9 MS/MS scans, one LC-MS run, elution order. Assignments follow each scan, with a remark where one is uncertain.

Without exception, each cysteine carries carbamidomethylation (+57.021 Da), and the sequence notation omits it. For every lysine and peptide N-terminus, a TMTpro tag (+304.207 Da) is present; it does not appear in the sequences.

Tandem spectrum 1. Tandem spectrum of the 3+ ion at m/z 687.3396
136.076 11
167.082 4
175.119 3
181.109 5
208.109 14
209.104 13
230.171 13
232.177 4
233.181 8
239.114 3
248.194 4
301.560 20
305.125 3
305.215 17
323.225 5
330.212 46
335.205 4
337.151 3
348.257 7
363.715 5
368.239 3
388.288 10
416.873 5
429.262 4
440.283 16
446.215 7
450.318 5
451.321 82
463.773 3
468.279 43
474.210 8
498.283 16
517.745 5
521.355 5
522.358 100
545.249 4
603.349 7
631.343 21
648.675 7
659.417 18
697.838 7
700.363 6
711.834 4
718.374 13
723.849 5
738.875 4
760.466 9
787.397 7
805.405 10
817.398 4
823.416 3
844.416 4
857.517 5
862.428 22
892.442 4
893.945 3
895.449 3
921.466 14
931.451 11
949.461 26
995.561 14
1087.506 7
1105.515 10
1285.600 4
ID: YYSSGSSS(ph)PTHAK (high)
Peaks accounted for:
451.32: y1
522.36: y2
659.42: y3
330.21: y3^2+
760.47: y4
857.52: y5
429.26: y5^2+
468.28: b1
631.34: b2
718.37: b3
805.41: b4
862.43: b5
949.46: b6
463.77: y6-98^2+
700.36: b3-18
787.40: b4-18
844.42: b5-18
931.45: b6-18
1105.52: b8-98
440.28: a1
603.35: a2
921.47: a6
181.11: internal HA-28
209.10: internal HA
239.11: internal TH
136.08: immonium Y
305.22: intact tag

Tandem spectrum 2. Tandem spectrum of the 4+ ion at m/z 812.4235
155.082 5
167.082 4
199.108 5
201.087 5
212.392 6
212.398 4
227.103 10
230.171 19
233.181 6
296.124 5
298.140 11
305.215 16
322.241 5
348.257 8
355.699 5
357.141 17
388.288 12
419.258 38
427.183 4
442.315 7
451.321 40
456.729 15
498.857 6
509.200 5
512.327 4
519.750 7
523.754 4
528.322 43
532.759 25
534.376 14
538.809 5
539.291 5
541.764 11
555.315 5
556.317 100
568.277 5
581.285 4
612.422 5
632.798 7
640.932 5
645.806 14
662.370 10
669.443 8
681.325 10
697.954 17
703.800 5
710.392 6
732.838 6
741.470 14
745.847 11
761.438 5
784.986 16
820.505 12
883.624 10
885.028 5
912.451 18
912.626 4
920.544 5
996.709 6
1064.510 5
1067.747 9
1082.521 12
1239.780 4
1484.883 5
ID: NHPGSDTS(ph)PEAEASSGGGGVALKK via the M+1 peak (high) or NHPGSDT(ph)SPEAEASSGGGGVALKK via the M+1 peak (very low)
Too few site-determining ions to place the modification firmly.
Peaks accounted for, assuming the first:
451.32: y1
883.62: y2
442.32: y2^2+
996.71: y3
498.86: y3^2+
1067.75: y4
534.38: y4^2+
612.42: y6^2+
640.93: y7^2+
669.44: y8^2+
697.95: y9^2+
741.47: y10^2+
784.99: y11^2+
820.51: y12^2+
885.03: y13^2+
920.54: y14^2+
419.26: b1
556.32: b2
710.39: b4
355.70: b4^2+
912.45: b6
456.73: b6^2+
703.80: b10^2+
539.29: b2-17
1082.52: b8-98
541.76: b8-98^2+
528.32: a2
155.08: internal PG
199.11: internal PE-28
201.09: internal EA
227.10: internal PE
298.14: internal PEA
357.14: internal PGSD
427.18: internal PEAE
305.22: intact tag

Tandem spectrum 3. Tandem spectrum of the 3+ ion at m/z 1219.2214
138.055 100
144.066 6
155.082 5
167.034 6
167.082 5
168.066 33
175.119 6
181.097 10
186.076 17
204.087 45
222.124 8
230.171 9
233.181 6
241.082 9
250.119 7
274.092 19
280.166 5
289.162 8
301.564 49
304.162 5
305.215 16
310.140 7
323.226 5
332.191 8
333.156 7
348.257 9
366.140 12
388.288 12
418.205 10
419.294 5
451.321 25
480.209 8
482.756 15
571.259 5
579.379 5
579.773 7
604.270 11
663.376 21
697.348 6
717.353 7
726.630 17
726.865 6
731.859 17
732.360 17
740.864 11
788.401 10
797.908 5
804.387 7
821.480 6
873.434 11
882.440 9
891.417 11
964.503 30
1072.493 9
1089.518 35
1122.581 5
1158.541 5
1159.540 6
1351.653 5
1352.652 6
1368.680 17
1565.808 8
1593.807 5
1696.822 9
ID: RSNSVDTGPSSSLST(ph)PTEPLS(ph)PTSSLGEERN via the M+2 peak (very low) or RSNSVDTGPS(ph)SSLSTPTEPLS(ph)PTSSLGEERN via the M+2 peak (very low) or RSNSVDTGPSSS(ph)LSTPTEPLS(ph)PTSSLGEERN via the M+2 peak (very low) or RS(ph)NSVDTGPSSSLSTPTEPLS(ph)PTSSLGEERN via the M+2 peak (very low)
Too few site-determining ions to place the modification firmly.
Peaks accounted for, assuming the first:
289.16: y2
418.21: y3
604.27: y5
717.35: y6
804.39: y7
891.42: y8
1089.52: y10
1072.49: y10-17
1158.54: y11-98
579.77: y11-98^2+
1368.68: y13-98
731.86: b12-17^2+
788.40: b13-17^2+
305.22: intact tag
732.36: b12-17^2+ isotope
1159.54: y11-98 isotope

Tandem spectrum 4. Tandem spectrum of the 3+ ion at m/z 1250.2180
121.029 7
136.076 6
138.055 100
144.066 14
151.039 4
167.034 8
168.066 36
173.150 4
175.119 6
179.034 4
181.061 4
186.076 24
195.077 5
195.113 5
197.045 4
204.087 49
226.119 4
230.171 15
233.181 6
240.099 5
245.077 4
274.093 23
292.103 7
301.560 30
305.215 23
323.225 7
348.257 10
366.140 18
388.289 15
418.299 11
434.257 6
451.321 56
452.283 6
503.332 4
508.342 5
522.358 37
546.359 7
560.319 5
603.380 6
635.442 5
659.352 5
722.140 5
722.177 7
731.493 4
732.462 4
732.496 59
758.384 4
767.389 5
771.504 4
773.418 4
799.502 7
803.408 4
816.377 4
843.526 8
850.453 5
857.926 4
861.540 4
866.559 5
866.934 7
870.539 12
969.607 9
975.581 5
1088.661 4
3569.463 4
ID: EKS(ph)S(ph)DDT(ph)TDAQM(ox)DEQDLNEPLAK (very low) or EKS(ph)S(ph)DDTT(ph)DAQM(ox)DEQDLNEPLAK (very low) or EKSS(ph)DDT(ph)T(ph)DAQM(ox)DEQDLNEPLAK (very low) or EKS(ph)SDDT(ph)T(ph)DAQM(ox)DEQDLNEPLAK (very low)
Too few site-determining ions to place the modification firmly.
Peaks accounted for, assuming the first:
451.32: y1
522.36: y2
635.44: y3
732.50: y4
861.54: y5
975.58: y6
1088.66: y7
434.26: b1
866.56: b2
843.53: y5-18
305.22: intact tag

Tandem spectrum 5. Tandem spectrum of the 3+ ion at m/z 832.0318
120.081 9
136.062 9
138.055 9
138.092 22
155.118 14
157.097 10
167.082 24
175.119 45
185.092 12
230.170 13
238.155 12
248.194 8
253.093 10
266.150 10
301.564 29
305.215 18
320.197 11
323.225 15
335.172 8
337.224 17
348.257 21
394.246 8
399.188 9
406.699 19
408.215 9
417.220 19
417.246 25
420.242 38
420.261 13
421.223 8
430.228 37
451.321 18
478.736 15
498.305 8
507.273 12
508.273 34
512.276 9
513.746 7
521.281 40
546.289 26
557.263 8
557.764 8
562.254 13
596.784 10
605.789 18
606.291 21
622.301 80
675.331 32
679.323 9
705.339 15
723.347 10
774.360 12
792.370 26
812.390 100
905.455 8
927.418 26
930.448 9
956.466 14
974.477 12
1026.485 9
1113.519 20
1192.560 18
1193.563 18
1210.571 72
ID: DSDTS(ph)IS(ph)IPSVDHEELER via the M+1 peak (high)
Peaks accounted for:
175.12: y1
417.25: y3
546.29: y4
675.33: y5
812.39: y6
406.70: y6^2+
927.42: y7
1026.49: y8
513.75: y8^2+
1113.52: y9
557.26: y9^2+
1210.57: y10
605.79: y10^2+
420.24: b1
507.27: b2
622.30: b3
723.35: b4
1192.56: y10-18
596.78: y10-18^2+
705.34: b4-18
792.37: b5-98
905.46: b6-98
157.10: internal PS-28
167.08: internal PS-18
185.09: internal PS
253.09: internal DH
399.19: internal PSVD
305.22: intact tag
508.27: b2 isotope
557.76: y9^2+ isotope
606.29: y10^2+ isotope
1193.56: y10-18 isotope

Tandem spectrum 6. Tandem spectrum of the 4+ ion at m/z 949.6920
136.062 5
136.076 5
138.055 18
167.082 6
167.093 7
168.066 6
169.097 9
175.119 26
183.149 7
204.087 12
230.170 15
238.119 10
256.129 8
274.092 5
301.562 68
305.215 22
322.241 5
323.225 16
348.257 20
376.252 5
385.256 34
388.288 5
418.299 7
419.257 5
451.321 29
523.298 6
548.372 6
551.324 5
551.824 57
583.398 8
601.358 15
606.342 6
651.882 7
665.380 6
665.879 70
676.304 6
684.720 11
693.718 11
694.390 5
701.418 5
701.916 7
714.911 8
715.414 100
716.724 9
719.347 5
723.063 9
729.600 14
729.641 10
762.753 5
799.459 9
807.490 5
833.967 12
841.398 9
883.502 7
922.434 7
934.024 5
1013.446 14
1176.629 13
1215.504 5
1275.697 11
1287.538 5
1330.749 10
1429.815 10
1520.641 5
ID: KYSDVEVPAS(ph)VTGHS(ph)FASDGDSGTCSPLR via the M+1 peak (very low) or KYSDVEVPAS(ph)VTGHSFAS(ph)DGDSGTCSPLR via the M+1 peak (very low) or KYSDVEVPAS(ph)VTGHSFASDGDSGTCS(ph)PLR via the M+1 peak (very low) or KYSDVEVPAS(ph)VTGHSFASDGDS(ph)GTCSPLR via the M+1 peak (very low)
Too few site-determining ions to place the modification firmly.
Peaks accounted for, assuming the first:
175.12: y1
385.26: y3
551.82: b4^2+
601.36: b5^2+
1330.75: b6
665.88: b6^2+
1429.82: b7
715.41: b7^2+
799.46: b9^2+
833.97: b10-98^2+
883.50: b11-98^2+
934.02: b12-98^2+
169.10: internal PA
136.08: immonium Y
305.22: intact tag

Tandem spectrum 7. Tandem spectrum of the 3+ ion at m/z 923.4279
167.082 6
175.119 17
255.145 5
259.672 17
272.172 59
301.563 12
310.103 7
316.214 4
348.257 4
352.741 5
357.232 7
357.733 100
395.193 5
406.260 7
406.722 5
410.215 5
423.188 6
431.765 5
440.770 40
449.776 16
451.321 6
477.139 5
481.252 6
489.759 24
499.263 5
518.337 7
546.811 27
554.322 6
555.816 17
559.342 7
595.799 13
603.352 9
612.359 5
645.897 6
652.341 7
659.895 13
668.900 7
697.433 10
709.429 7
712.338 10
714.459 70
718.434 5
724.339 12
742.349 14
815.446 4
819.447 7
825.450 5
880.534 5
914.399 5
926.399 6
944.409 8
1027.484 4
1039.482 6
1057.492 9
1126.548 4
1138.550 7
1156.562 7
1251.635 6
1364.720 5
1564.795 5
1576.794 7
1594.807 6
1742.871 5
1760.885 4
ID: unidentified

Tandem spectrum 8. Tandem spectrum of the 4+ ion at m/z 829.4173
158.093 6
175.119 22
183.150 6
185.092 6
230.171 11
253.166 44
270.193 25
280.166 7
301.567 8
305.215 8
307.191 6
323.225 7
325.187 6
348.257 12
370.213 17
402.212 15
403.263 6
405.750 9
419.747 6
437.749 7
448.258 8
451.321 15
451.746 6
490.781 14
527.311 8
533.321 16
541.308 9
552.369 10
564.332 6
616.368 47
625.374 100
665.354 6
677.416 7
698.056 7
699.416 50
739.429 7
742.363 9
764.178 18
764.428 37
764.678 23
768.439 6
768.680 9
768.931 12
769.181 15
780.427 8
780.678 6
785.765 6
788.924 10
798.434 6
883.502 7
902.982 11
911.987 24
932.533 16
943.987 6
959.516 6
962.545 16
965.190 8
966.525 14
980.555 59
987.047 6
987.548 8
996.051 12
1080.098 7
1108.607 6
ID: M(ox)S(ph)RGS(ph)VGPAPSLSELDLRPPSPINLSR via the M+1 peak (low) or M(ox)S(ph)RGSVGPAPSLS(ph)ELDLRPPSPINLSR via the M+1 peak (very low) or M(ox)SRGS(ph)VGPAPSLS(ph)ELDLRPPSPINLSR via the M+1 peak (very low) or M(ox)S(ph)RGSVGPAPS(ph)LSELDLRPPSPINLSR via the M+1 peak (very low)
Too few site-determining ions to place the modification firmly.
Peaks accounted for, assuming the first:
175.12: y1
699.42: y6
883.50: y8
980.56: y9
490.78: y9^2+
625.37: y11^2+
739.43: y13^2+
996.05: y18^2+
1080.10: y20^2+
1108.61: y21^2+
158.09: y1-17
768.44: y7-18
962.55: y9-18
616.37: y11-18^2+
987.05: y18-18^2+
185.09: internal PS
270.19: internal LR
325.19: internal PIN
305.22: intact tag
987.55: y18-18^2+ isotope

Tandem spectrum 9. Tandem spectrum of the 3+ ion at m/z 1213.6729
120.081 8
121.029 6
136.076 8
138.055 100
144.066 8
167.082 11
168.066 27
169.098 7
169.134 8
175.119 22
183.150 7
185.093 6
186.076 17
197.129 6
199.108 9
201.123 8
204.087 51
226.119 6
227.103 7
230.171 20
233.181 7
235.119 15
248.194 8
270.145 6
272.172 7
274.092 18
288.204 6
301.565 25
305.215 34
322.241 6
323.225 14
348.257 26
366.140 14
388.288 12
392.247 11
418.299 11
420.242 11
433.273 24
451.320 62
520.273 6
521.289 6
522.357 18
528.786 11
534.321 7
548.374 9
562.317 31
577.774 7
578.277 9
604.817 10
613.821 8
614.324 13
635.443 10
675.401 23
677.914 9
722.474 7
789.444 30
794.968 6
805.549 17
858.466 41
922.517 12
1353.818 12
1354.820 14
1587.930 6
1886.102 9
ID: QEINS(ph)PTSTVVVIPSIPHPSLNHGLLAK via the M+2 peak (high)
Peaks accounted for:
451.32: y1
522.36: y2
635.44: y3
805.55: y5
1353.82: y10
1587.93: y12
433.27: b1
562.32: b2
675.40: b3
789.44: b4
858.47: b5-98
534.32: a2
305.22: intact tag
1354.82: y10 isotope

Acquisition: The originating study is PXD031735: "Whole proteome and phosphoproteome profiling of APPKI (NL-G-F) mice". Derived from Mus musculus. Sample details: material: brain. Protease for the digest: trypsin. Fragmentation: HCD; instrument: Q Exactive HF.